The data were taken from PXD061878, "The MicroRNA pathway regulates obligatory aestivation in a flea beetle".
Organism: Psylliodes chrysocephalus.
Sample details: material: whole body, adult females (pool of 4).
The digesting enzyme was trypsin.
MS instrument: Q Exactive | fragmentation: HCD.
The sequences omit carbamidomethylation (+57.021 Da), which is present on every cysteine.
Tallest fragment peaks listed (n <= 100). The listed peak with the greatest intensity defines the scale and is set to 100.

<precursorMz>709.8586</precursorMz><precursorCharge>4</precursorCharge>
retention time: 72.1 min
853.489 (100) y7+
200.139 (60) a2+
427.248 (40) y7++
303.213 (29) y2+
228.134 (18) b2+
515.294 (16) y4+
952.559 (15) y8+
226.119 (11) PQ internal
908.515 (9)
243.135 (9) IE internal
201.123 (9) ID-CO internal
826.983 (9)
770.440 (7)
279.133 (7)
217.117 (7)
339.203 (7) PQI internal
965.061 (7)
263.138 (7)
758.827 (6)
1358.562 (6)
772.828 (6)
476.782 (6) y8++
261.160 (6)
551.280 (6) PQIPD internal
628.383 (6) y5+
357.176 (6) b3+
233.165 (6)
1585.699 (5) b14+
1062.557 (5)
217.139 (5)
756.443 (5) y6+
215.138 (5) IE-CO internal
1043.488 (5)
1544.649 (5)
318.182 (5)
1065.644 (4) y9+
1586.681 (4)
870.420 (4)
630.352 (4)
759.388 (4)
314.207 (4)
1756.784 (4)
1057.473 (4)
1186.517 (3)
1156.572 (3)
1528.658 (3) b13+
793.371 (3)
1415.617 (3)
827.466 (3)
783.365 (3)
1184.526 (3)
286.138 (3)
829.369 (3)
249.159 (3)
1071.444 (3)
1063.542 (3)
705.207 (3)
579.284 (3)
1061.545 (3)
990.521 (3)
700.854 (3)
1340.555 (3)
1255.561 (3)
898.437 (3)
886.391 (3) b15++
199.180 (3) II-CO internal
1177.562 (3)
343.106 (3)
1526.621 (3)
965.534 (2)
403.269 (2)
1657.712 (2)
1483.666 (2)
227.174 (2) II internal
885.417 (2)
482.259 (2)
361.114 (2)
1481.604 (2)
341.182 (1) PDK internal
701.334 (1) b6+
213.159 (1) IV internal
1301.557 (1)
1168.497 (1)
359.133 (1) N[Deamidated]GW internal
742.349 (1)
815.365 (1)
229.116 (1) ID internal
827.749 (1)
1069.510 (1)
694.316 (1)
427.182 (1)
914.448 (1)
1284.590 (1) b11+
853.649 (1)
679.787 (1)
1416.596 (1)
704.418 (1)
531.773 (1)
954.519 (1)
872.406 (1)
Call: NIECAIIDHAFEN[Deamidated]GWIVPQIPDKR
P(correct): 0.90
PTMs: deamidation on N13
Theoretical neutral mass: 2835.4014 Da
Organism: Psylliodes chrysocephalus
Order not shown by the fragments: N1-I2, C4-I6, I7-F11, E12-N13, P21-D22, K23-R24